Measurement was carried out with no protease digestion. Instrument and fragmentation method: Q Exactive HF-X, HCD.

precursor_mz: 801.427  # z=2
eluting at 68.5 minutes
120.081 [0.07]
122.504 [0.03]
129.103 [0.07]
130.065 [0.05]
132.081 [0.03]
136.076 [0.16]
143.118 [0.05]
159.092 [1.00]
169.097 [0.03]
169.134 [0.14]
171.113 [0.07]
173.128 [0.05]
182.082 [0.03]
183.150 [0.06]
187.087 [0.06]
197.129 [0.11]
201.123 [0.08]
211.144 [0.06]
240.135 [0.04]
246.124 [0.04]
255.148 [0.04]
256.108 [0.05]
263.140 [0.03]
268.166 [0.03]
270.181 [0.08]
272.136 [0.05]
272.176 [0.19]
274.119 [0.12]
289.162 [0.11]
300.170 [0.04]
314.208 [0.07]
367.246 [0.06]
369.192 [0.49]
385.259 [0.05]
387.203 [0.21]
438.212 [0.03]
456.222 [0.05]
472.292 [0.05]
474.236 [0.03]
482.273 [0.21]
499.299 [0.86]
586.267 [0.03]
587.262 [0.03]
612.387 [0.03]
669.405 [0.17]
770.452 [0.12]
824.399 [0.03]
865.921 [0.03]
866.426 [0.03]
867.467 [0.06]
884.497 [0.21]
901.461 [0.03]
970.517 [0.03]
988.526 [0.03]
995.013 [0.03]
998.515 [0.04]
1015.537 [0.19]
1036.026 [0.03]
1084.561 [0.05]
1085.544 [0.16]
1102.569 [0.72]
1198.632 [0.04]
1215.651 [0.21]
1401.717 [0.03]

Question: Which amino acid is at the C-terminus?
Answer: N (asparagine).

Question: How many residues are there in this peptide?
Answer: 14 residues long.

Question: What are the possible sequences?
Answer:
- LSWISMNTGIPIRN - very strong, 99%

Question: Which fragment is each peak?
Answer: int. GI-CO (143.12) | W immonium (159.09) | int. GI (171.11) | a_2 (173.13) | int. IP-CO (183.15) | b_2 (201.12) | int. IP (211.14) | int. SW-CO (246.12) | int. SW-H2O (256.11) | int. GIP (268.17) | y_2-NH3 (272.14) | int. WI-CO (272.18) | int. SW (274.12) | y_2 (289.16) | int. WI (300.17) | int. PIR (367.25) | b_3-H2O (369.19) | b_3 (387.20) | int. SWIS (474.24) | b_4-H2O (482.27) | y_4 (499.30) | y_5 (612.39) | y_6 (669.41) | y_7 (770.45) | y_8-NH3 (867.47) | y_8 (884.50) | y_9-NH3 (998.52) | y_9 (1015.54) | y_10-H2O (1084.56) | b_10-H2O (1085.54) | y_10 (1102.57) | y_11-NH3 (1198.63) | y_11 (1215.65)